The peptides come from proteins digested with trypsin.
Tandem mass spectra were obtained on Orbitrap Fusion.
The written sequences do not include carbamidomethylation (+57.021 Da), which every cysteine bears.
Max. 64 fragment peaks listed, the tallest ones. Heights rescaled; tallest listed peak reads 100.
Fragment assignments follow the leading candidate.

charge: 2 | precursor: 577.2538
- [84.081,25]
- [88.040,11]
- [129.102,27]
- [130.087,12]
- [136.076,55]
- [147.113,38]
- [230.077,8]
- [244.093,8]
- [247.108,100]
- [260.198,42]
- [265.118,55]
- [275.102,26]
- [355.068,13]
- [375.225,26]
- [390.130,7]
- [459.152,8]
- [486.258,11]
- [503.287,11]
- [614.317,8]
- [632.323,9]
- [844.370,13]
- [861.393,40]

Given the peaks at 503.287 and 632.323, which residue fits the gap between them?
Gap 129.036: glutamate (E), residue mass 129.043.

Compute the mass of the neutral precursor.
1152.493 Da, calculated as (m/z − 1.00728) × 2.

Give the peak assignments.
84.08 imm(K-NH3) | 88.04 imm(D) | 129.10 y1-H2O | 130.09 y1-NH3 | 136.08 imm(Y) | 147.11 y1 | 230.08 internal DN | 244.09 internal NE | 260.20 y2 | 265.12 a2 | 275.10 b2-H2O | 375.23 y3 | 390.13 b3-H2O | 486.26 y4-NH3 | 503.29 y4 | 614.32 y5-H2O | 632.32 y5 | 844.37 y7-NH3 | 861.39 y7

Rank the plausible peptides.
EYDNEQDLK
Est. probability: 0.99
Also possible: none

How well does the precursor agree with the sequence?
m/z (calc) = 577.2540; error = -0.4 ppm.

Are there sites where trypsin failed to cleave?
None present.

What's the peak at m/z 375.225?
Identity of m/z 375.225: y3 - the last 3 residues (DLK), charge 1+.

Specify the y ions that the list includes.
y1, y2, y3, y4, y5 and y7.